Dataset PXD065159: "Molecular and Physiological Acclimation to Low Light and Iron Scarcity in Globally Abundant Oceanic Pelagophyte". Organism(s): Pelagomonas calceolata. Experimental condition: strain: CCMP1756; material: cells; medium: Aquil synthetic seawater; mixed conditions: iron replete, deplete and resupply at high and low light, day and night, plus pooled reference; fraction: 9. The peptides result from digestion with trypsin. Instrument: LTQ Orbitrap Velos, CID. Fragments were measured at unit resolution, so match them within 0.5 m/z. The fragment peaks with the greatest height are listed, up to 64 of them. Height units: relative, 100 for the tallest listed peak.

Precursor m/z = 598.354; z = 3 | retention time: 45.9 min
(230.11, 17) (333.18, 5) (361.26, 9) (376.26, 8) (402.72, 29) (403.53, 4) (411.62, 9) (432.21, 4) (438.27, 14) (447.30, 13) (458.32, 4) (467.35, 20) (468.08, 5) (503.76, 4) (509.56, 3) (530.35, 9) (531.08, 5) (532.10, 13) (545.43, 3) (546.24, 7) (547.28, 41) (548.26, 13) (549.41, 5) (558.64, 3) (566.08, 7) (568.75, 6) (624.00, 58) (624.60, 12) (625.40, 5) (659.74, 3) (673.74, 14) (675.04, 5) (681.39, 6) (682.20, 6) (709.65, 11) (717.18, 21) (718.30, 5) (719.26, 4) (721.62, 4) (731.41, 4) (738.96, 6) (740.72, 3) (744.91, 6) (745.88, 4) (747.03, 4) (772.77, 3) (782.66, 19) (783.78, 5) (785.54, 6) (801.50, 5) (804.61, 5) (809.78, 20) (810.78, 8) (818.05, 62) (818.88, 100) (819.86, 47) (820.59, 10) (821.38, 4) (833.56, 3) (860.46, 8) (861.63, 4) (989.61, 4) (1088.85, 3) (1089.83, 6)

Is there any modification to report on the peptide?
Yes, this peptide has a TMT 6/10/11-plex tag on the N-terminus, a TMT 6/10/11-plex tag on K8 and a TMT 6/10/11-plex tag on K10.

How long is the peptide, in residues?
The peptide is 10 residues long.

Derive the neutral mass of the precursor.
A neutral mass of 1792.040 Da follows from (m/z − 1.00728) × 3.

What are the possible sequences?
(+229.16)-MADALEEK(+229.16)AK(+229.16)
Certainty: secure, 99%

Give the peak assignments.
333.18 a1; 361.26 b1; 376.26 y1; 402.72 y3 2+; 432.21 b2; 447.30 y2; 467.35 y4 2+; 532.10 y5 2+; 547.28 b3; 548.26 b3 M+1; 624.00 y7 2+; 673.74 b8 2+; 681.39 y8 2+; 709.65 b9 2+; 717.18 y9 2+; 731.41 b5; 804.61 y3; 860.46 b6; 861.63 b6 M+1; 989.61 b7

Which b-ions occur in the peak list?
b1, b2, b3, b5, b6, b7, b8 and b9.